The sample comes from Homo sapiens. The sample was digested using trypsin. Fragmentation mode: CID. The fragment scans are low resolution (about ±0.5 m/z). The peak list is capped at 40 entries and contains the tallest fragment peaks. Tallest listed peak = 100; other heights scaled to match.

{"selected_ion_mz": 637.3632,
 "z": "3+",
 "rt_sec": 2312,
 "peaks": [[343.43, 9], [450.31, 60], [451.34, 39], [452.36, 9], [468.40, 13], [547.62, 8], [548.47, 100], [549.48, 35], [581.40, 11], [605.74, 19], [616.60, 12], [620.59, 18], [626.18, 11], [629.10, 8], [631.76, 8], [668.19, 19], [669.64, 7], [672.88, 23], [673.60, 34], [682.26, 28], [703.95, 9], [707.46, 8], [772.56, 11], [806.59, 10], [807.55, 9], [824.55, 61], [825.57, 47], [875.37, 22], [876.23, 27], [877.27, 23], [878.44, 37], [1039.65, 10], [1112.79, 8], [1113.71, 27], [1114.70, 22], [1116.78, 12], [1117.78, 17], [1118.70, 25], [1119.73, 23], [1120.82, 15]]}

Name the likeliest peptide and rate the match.
* [TMTpro]-SIDSFGQVSHPK[TMTpro] (very high, 99%)

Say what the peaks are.
343.43	y3++
548.47	y2
549.48	y2 isotope
620.59	b3
631.76	precursor-H2O+++
672.88	b10-H2O++
682.26	b10++
707.46	b4
772.56	y4
1039.65	b7

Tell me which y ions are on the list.
y2, y3 and y4.

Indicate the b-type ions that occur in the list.
b3, b4, b7 and b10.

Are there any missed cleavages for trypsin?
It has none.